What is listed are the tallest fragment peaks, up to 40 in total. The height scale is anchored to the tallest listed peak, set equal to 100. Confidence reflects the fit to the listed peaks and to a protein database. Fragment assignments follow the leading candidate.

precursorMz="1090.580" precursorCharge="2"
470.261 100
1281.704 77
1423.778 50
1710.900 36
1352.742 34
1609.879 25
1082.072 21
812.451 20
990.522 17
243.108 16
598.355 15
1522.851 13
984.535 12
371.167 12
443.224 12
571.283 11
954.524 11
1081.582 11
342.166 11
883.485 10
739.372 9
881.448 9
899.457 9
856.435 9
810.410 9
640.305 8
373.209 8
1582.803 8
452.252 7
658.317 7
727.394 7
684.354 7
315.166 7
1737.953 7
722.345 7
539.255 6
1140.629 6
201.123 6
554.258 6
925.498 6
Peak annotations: y3 +PEK at 373.209 | y4 +P at 470.261 | y5 +K at 598.355 | y6 +E at 727.394 | y7 +E at 856.435 | y8 +K at 984.535 | y11 +PTV at 1281.704 | y12 +A at 1352.742 | y13 +A at 1423.778 | y14 +V at 1522.851 | y15 +S at 1609.879 | y18^2 +NQQ at 990.522 | b2 +TV at 201.123 | b3 +N at 315.166 | b4 +Q at 443.224 | b5 +Q at 571.283 | b6 +S at 658.317 | b9 +VAA at 899.457 | b15 at 1582.803 | b16 +K at 1710.900 | y4-H2O at 452.252 | b5-NH3 at 554.258 | b6-H2O at 640.305 | b7-H2O at 739.372 | b8-H2O at 810.410 | b9-H2O at 881.448 | p-H2O^2 at 1081.582 | p-NH3^2 at 1082.072 | NQ internal at 243.108 | NQQ internal at 371.167 | PTVKEE internal at 684.354
Call: TVNQQSVAAPTVKEEKPPEK - 99%
Modifications: none
Chemical formula: C94H158N26O33
Theoretical neutral mass: 2179.1485 Da
Matched intensity: 87%
Bond coverage: 14 of 19
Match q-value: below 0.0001
Protein: Protein PRRC2C (Prrc2c, Q3TLH4)
Protein's organism: Mus musculus
Measured neutral mass: 2179.145 Da
Order not fixed by the main ion series: T1-V2, P10-V12, P18-K20

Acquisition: The sample under study is from Mus musculus. Digested with trypsin. The instrument was Q Exactive HF-X, and the fragmentation method was HCD.